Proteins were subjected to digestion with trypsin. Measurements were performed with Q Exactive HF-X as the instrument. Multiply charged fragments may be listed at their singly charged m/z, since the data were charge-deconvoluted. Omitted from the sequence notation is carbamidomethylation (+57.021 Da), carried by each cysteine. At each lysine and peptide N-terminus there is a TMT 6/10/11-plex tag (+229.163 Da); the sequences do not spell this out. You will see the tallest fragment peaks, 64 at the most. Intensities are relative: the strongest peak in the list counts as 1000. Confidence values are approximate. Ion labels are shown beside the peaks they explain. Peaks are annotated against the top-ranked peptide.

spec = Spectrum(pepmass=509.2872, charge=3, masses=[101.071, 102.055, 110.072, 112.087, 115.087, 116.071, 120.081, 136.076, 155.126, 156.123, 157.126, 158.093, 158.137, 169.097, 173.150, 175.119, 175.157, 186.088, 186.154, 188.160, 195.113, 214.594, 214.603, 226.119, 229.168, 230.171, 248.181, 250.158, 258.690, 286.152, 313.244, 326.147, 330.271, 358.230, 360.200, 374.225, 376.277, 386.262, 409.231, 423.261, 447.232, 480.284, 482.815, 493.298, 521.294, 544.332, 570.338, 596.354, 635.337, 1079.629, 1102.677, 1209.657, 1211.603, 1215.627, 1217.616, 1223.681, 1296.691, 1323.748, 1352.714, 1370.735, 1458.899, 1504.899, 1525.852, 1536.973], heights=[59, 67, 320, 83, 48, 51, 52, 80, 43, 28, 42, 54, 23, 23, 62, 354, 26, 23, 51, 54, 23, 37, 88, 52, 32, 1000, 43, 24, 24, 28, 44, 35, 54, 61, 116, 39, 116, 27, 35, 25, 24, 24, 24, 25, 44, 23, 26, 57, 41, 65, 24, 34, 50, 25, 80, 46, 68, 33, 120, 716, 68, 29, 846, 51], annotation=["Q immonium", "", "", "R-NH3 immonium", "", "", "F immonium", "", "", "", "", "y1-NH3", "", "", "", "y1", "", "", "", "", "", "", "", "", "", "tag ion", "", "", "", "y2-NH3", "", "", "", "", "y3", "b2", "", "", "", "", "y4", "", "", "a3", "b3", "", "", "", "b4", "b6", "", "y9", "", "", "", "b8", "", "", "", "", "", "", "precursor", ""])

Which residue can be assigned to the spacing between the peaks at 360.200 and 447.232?
Observed 87.032, residue mass 87.032, matched to serine (S).

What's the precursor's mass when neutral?
1524.840 Da, which is the difference m/z − 1.00728 multiplied by 3.

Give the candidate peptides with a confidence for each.
SGFNSKSGQR
Conf.: firm

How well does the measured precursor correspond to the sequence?
The deviation from the calculated m/z of 509.2878 is -1.1 ppm.

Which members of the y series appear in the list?
y1, y3, y4 and y9.

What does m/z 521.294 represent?
m/z 521.294, ion b3, the first 3 residues (SGF), charge 1+.

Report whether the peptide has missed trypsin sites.
1, namely after K6.